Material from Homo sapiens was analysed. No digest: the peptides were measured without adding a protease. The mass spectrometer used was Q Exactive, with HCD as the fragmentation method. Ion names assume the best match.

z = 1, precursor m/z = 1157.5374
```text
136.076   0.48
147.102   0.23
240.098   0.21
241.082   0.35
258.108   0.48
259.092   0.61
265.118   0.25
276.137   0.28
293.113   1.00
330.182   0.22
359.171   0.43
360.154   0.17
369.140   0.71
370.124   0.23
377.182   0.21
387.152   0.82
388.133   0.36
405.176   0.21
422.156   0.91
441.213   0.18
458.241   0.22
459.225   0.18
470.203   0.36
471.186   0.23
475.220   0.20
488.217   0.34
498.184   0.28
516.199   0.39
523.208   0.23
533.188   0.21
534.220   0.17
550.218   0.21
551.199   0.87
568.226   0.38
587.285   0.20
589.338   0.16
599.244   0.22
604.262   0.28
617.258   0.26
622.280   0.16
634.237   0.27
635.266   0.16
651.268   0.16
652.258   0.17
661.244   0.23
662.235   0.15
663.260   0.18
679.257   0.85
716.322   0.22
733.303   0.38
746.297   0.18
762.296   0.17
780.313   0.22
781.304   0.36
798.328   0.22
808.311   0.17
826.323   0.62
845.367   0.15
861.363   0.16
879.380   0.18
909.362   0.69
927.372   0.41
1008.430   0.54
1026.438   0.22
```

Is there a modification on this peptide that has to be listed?
No, nothing to report.

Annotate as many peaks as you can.
immonium Y (136.076); a2 (265.118); b2 (293.113); int. QFT-H2O (359.171); int. EEQ-H2O (369.140); int. EEE-H2O (370.124); int. QFT (377.182); int. EEQ (387.152); int. EEE (388.133); int. EQF (405.176); b3 (422.156); b4-H2O (533.188); int. EEQF (534.220); b4 (551.199); y5-H2O (589.338); b5-H2O (661.244); b5-NH3 (662.235); b5 (679.257); a6 (798.328); b6-H2O (808.311); b6 (826.323); b7-H2O (909.362); b7 (927.372); b8-H2O (1008.430); b8 (1026.438)

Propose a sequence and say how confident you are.
YEEEQFTVL, 0.99

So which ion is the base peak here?
m/z 293.113 is identified as b2, representing the first 2 residues (YE), charge 1+.